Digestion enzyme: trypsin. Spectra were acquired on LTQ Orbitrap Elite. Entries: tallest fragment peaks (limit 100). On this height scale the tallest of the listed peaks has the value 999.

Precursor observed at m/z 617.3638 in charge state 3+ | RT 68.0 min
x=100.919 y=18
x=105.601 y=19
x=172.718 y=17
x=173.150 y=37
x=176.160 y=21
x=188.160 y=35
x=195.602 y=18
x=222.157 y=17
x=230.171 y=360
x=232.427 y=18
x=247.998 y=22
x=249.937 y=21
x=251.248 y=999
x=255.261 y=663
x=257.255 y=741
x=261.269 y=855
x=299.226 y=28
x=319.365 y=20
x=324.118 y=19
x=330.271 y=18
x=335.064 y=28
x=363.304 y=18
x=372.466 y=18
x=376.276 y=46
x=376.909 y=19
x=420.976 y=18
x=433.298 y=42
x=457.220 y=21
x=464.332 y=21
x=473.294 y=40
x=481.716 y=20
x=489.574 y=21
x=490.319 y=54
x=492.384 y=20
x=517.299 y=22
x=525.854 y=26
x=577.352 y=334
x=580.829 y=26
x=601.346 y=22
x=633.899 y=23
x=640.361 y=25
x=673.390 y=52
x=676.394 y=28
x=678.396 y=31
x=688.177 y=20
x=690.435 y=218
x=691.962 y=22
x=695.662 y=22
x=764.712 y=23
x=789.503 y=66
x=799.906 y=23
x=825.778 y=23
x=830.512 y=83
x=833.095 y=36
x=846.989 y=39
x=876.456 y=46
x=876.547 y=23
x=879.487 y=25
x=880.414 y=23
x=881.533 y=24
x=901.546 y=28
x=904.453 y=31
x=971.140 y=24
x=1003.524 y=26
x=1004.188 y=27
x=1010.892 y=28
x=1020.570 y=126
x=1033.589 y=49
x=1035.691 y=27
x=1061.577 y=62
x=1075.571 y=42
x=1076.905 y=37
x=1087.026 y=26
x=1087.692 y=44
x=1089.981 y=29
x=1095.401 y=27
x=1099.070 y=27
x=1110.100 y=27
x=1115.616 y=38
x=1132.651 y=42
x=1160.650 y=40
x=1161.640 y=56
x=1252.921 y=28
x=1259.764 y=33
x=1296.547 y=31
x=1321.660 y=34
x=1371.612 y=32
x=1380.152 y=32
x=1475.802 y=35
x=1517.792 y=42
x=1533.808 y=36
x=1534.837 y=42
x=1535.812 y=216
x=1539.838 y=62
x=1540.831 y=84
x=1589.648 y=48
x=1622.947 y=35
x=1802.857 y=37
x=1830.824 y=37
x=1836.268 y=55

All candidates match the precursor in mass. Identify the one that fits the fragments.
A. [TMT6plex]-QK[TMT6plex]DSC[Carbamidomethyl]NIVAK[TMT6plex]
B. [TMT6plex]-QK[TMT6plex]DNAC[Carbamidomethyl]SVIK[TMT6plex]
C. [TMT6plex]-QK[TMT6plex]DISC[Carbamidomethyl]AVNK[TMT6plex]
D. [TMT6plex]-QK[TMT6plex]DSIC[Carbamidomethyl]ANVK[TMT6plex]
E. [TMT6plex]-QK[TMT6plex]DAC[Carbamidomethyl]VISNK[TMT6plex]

Pick E, [TMT6plex]-QK[TMT6plex]DAC[Carbamidomethyl]VISNK[TMT6plex]. Matches (b and y ions) = 3 for A, 3 for B, 4 for C, 3 for D and 11 for E.

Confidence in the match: 0.99
Fragment matches: {"tag ion": 230.171, "y1": 376.276, "y2-NH3": 473.294, "y2": 490.319, "y3": 577.352, "b6^2": 580.829, "y4": 690.435, "y5": 789.503, "b3": 830.512, "b4": 901.546, "y7": 1020.570, "a5": 1033.589, "b5": 1061.577, "a6": 1132.651, "b6": 1160.650}